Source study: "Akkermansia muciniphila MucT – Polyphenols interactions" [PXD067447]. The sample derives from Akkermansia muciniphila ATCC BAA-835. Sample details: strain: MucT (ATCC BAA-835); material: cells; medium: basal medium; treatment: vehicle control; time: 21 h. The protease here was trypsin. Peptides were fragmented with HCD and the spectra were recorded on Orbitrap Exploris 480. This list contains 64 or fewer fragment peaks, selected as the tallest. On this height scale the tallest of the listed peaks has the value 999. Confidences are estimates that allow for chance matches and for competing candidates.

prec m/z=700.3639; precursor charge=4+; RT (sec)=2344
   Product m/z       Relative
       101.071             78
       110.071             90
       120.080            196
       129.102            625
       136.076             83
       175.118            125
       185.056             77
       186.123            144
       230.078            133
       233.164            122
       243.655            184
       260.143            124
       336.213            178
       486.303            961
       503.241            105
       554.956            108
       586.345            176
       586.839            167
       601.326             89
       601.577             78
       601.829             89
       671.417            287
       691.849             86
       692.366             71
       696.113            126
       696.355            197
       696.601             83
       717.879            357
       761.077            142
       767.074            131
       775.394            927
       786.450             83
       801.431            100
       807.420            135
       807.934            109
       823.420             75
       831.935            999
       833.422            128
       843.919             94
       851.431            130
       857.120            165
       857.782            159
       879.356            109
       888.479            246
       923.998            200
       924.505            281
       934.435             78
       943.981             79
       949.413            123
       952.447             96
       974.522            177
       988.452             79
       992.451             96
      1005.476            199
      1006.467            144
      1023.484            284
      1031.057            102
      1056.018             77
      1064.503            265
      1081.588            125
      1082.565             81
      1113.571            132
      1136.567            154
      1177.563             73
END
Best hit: DNGNVHTLTAILDFDRMVDGKPTLR
Assignment confidence: near certain
Runners-up: -
PTMs: none
Precursor error: +3.0 ppm
Cleavages seen: 15 of 24
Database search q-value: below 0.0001
Order not fixed by the main ion series: D1-N2, G3-V5, F14-D15, R16-V18, G20-K21, P22-L24
Labelled peaks:
m/z 110.07: imm H
m/z 120.08: imm F
m/z 175.12: y1
m/z 186.12: y3-H2O^2
m/z 230.08: b2
m/z 243.66: y4^2
m/z 336.21: y6^2
m/z 486.30: y4
m/z 503.24: b10-H2O^2
m/z 554.96: y14^3
m/z 586.84: y10^2
m/z 671.42: y6
m/z 696.11: precursor-NH3^4
m/z 717.88: y12^2
m/z 767.07: y20^3
m/z 775.39: y13^2
m/z 786.45: y7
m/z 823.42: y14-NH3^2
m/z 831.94: y14^2
m/z 857.12: y23^3
m/z 888.48: y15^2
m/z 924.00: y16^2
m/z 924.51: y16^2 isotope
m/z 934.44: b9-H2O
m/z 952.45: b9
m/z 974.52: y17^2
m/z 1005.48: b10-H2O
m/z 1006.47: b10-NH3
m/z 1023.48: b10
m/z 1031.06: y18^2
m/z 1064.50: b19^2
m/z 1081.59: y19^2
m/z 1136.57: b11